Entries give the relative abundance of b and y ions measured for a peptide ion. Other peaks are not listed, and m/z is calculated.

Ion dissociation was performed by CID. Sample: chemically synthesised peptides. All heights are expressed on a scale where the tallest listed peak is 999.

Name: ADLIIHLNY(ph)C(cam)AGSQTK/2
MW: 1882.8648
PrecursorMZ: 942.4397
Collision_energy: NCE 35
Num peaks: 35
300.155 80 b3
376.219 20 y3
413.239 140 b4
445.758 30 b8(2+)
463.251 50 y4
497.689 10 y8(2+)
520.273 110 y5
526.324 80 b5
591.310 80 y6
611.252 10 y10(2+)
647.289 10 b10(2+)
663.382 270 b6
679.782 589 y11(2+)
682.807 20 b11(2+)
736.324 450 y12(2+)
751.340 170 y7
776.466 300 b7
792.866 110 y13(2+)
818.863 20 b14(2+)
849.408 999 y14(2+)
869.387 110 b15(2+)
890.509 120 b8
906.921 50 y15(2+)
994.370 130 y8
1108.413 609 y9
1133.539 150 b9
1221.497 589 y10
1293.570 80 b10
1358.556 599 y11
1364.607 150 b11
1421.628 70 b12
1471.640 150 y12
1508.660 30 b13
1636.719 60 b14
1737.767 20 b15

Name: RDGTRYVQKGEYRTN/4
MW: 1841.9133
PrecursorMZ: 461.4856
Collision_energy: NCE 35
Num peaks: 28
272.135 100 b2
293.656 80 b5(2+)
368.868 10 b9(3+)
370.172 20 y6(2+)
375.188 70 b6(2+)
387.876 90 b10(3+)
390.210 60 y3
419.879 30 y10(3+)
424.722 270 b7(2+)
430.204 50 b4
430.890 90 b11(3+)
434.220 90 y7(2+)
485.244 30 b12(3+)
488.752 549 b8(2+)
498.249 30 y8(2+)
524.602 260 y13(3+)
537.278 30 b13(3+)
547.783 20 y9(2+)
553.273 999 y4
562.945 30 y14(3+)
570.961 20 b14(3+)
581.310 20 b10(2+)
629.315 50 y10(2+)
645.831 20 b11(2+)
682.315 110 y5
739.337 270 y6
749.369 20 b6
867.432 20 y7

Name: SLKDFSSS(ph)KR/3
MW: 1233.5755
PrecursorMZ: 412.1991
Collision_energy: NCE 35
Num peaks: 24
152.111 20 y2(2+)
175.119 110 y1
201.123 360 b2
222.626 10 b4(2+)
235.610 60 y3(2+)
279.126 50 y4(2+)
296.160 50 b5(2+)
303.214 210 y2
322.642 40 y5(2+)
329.218 120 b3
339.676 340 b6(2+)
383.193 80 b7(2+)
396.176 779 y6(2+)
444.245 869 b4
453.689 120 y7(2+)
470.212 50 y3
517.737 999 y8(2+)
530.739 50 b9(2+)
557.244 70 y4
574.279 70 y9(2+)
591.314 180 b5
644.276 20 y5
678.346 80 b6
791.345 20 y6

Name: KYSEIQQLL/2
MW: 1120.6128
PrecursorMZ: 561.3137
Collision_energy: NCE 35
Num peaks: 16
245.186 160 y2
292.166 40 b2
373.245 180 y3
375.195 30 b6(2+)
379.198 40 b3
439.224 250 b7(2+)
495.766 999 b8(2+)
501.303 320 y4
508.240 110 b4
614.387 90 y5
621.324 559 b5
743.430 20 y6
749.383 380 b6
830.462 30 y7
877.441 480 b7
990.525 260 b8

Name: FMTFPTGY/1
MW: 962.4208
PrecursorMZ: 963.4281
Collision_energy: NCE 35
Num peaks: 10
340.150 30 y3
380.164 20 b3
437.203 999 y4
527.232 20 b4
584.271 210 y5
624.285 20 b5
685.319 110 y6
725.333 50 b6
782.354 150 b7
816.360 20 y7

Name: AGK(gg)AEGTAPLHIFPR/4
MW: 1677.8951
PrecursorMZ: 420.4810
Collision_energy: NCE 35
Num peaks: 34
129.066 20 b2
175.119 20 y1
186.106 20 b3(2+)
221.624 50 b4(2+)
266.666 40 y4(2+)
272.172 130 y2
286.145 210 b5(2+)
293.845 70 y7(3+)
314.656 40 b6(2+)
317.524 50 y8(3+)
335.195 80 y5(2+)
351.206 80 y9(3+)
365.180 290 b7(2+)
370.214 100 y10(3+)
371.204 140 b3
383.200 60 b11(3+)
391.737 80 y6(2+)
436.907 40 y12(3+)
440.264 799 y7(2+)
442.241 60 b4
475.782 250 y8(2+)
505.767 20 b10(2+)
517.619 120 y13(3+)
526.306 170 y9(2+)
532.324 70 y4
536.627 120 y14(3+)
554.817 999 y10(2+)
571.283 100 b5
574.296 10 b11(2+)
619.338 50 y11(2+)
628.305 40 b6
654.857 20 y12(2+)
669.383 20 y5
729.353 10 b7

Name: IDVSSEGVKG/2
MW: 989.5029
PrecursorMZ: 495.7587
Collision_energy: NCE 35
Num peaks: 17
204.134 140 y2
229.118 340 b2
245.137 10 y5(2+)
328.187 150 b3
360.224 80 y4
381.703 90 y8(2+)
415.219 100 b4
439.217 20 y9(2+)
458.243 120 b9(2+)
489.267 80 y5
576.299 200 y6
631.293 50 b6
663.331 599 y7
688.315 10 b7
762.399 999 y8
787.383 270 b8
877.426 200 y9

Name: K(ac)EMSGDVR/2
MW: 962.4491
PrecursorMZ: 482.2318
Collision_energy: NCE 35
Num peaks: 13
175.119 50 y1
274.187 999 y2
300.155 300 b2
389.214 10 y3
431.196 190 b3
446.236 100 y4
518.228 40 b4
533.268 250 y5
575.249 20 b5
664.308 729 y6
690.276 689 b6
789.345 20 b7
793.351 60 y7

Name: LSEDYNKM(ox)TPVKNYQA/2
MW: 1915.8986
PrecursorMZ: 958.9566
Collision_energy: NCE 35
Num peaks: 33
330.166 10 b3
381.177 60 y3
445.193 100 b4
460.745 40 y8(2+)
495.220 110 y4
499.218 20 b8(2+)
534.263 60 y9(2+)
598.269 50 b10(2+)
608.256 80 b5
623.315 649 y5
655.332 30 y11(2+)
711.850 50 b12(2+)
722.299 180 b6
736.864 679 y12(2+)
768.872 290 b13(2+)
794.377 450 y13(2+)
819.436 999 y7
850.394 809 b7
858.898 380 y14(2+)
902.415 170 y15(2+)
914.433 589 b15(2+)
920.484 380 y8
997.430 180 b8
1067.519 270 y9
1098.477 619 b9
1195.530 230 b10
1294.598 529 b11
1309.657 180 y11
1422.693 360 b12
1472.720 90 y12
1536.736 90 b13
1587.747 20 y13
1699.800 70 b14